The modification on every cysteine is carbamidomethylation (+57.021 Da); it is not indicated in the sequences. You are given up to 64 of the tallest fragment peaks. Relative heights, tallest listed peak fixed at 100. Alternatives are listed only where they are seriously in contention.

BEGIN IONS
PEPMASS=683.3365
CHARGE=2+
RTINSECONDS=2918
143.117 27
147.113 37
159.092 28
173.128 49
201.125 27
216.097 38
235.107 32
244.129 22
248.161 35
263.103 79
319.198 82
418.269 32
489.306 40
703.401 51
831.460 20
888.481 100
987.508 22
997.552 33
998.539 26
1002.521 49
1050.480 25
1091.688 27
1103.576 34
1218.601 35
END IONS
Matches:
* FDTNGQDVAVATK	99%
Mods: none | Elemental formula: C58H92N16O22 | Monoisotopic mass: 1364.6572 Da | Precursor error: +0.9 ppm | Explained intensity: 70% | Backbone bonds with an ion: 11 of 12 | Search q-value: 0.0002 | Species: Ramazzottius varieornatus | Neutral mass: 1364.658 Da | Order not shown by the fragments: D7-V8
Peak identities:
y1: 147.113
int(TN): 216.097
a2: 235.107
y2: 248.161
b2: 263.103
y3: 319.198
y4: 418.269
y5: 489.306
y7: 703.401
y8: 831.460
y9: 888.481
y10: 1002.521
y11: 1103.576
y12: 1218.601

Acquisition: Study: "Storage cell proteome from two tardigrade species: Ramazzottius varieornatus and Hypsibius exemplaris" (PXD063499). Species in the dataset: Ramazzottius varieornatus and Hypsibius exemplaris. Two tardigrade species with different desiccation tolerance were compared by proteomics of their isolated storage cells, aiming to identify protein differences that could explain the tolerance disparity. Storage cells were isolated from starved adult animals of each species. Experimental condition: material: storage cells; treatment: starved 48 h. The peptides result from digestion with trypsin. Recorded with HCD fragmentation (instrument: Orbitrap Exploris 480).